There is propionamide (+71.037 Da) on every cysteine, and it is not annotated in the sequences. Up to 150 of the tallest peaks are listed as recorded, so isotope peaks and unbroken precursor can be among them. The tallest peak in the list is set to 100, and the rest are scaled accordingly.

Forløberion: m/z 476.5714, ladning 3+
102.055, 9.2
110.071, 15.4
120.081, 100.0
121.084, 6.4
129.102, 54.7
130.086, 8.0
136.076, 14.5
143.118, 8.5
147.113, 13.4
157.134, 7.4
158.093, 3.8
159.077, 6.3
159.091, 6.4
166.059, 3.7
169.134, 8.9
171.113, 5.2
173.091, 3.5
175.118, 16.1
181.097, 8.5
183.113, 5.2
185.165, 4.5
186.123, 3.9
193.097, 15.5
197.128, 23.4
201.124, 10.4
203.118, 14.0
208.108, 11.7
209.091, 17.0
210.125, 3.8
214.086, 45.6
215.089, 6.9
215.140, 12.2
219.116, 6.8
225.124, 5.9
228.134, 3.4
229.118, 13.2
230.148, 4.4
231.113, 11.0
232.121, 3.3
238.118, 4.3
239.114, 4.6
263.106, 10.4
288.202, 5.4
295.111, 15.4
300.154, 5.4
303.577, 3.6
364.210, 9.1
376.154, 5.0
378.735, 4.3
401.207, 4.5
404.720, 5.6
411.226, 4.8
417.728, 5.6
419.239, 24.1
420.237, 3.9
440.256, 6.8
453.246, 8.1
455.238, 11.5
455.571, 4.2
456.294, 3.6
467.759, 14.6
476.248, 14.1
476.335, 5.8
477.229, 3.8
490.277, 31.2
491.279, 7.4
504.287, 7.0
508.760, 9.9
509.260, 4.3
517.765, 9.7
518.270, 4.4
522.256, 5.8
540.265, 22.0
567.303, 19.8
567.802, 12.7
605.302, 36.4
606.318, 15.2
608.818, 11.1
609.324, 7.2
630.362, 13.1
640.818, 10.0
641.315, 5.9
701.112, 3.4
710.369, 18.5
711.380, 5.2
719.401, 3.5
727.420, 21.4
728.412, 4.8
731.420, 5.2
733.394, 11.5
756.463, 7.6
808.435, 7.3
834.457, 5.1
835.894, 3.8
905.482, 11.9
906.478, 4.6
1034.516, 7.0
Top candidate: FM(+15.99)VEATKDAPFR
ID confidence: almost certain, 99%
Modifications: oxidation on M2
Theoretical neutral mass: 1426.6915 Da
Precursor error: +0.6 ppm
Intensity explained: 41%
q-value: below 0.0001
Protein match: Leukocyte elastase inhibitor (SERPINB1, Q1JPB0)
Species: Bos taurus
Precursor neutral mass: 1426.692 Da
Order not fixed by the main ion series: P10-F11
Identified fragments: 102.055 [imm(E)], 120.081 [imm(F)], 121.084 [imm(F) M+1], 158.093 [y1-NH3], 175.118 [y1], 210.125 [y3^2], 231.113 [b2-CH4SO], 295.111 [b2], 376.154 [int M(+15.99)VE], 417.728 [y7^2], 419.239 [y3], 453.246 [y8^2], 455.238 [parent-CH4SO^3], 455.571 [parent-CH4SO^3 M+1], 490.277 [y4], 491.279 [y4 M+1], 508.760 [y9-H2O^2], 509.260 [y9-H2O^2 M+1], 517.765 [y9^2], 518.270 [y9^2 M+1], 567.303 [y10^2], 567.802 [y10^2 M+1], 605.302 [y5], 608.818 [y11-CH4SO^2], 609.324 [y11-CH4SO^2 M+1], 640.818 [y11^2], 641.315 [y11^2 M+1], 733.394 [y6], 834.457 [y7], 905.482 [y8], 906.478 [y8 M+1], 1034.516 [y9]
Probable second peptide in the scan: ELGLETYK (2+, m/z 476.75): 147.113 [y1], 300.154 [b3], 411.226 [y3], 540.265 [y4], 710.369 [y6]

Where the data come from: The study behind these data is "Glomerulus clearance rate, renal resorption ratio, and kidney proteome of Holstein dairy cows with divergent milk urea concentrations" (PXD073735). Sample organism: Bos taurus. Sample conditions: strain: German Holstein; material: kidney cortex and medulla; medium: total mixed ration, 15% crude protein. The proteins had been digested by trypsin. MS used: Q Exactive HF.